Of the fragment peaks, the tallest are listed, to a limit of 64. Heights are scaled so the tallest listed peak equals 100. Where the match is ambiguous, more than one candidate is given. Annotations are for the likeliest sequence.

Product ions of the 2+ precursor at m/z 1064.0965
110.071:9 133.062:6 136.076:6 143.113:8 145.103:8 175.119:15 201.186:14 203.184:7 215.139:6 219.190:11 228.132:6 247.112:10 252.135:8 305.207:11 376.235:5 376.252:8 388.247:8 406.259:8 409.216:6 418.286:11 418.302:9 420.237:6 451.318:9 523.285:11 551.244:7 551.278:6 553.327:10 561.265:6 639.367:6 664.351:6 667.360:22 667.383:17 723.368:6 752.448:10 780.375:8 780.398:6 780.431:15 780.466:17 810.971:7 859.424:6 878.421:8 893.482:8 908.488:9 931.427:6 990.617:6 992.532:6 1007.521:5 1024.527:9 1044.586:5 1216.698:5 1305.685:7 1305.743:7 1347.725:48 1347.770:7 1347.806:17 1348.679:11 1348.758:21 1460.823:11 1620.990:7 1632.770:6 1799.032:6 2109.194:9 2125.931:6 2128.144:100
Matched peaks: immonium Y (136.076) | y1 (175.119) | int(LGG) (228.132) | b1 (406.259) | b2 (553.327) | a3 (639.367) | b3 (667.383) | y7 (723.368) | y8 (780.398) | b4 (780.466) | y9 (893.482) | y10 (1024.527) | b8-H2O (1216.698) | y13 (1347.725) | b9 (1347.806) | y14 (1460.823)
Candidate peptides: {"(+304.21)-TFNLPLLMLGGGGYTIR": "almost certain"}
Backbone bonds with an ion: 9 of 16 | Source protein: Histone deacetylase 2 (HDAC2, A0ABI7X931) | Position in protein: 291-307 | Taxon: Felis catus | Observed mass: 2126.178 Da | Order not fixed by the main ion series: P5-L7, G11-I16

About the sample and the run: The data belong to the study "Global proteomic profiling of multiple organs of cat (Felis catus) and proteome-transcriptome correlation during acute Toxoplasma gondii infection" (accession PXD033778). The sample under study is from Felis catus. Sample details: time: 7 days post-infection. Proteins were subjected to digestion with trypsin. What were the spectra measured on? TripleTOF 5600.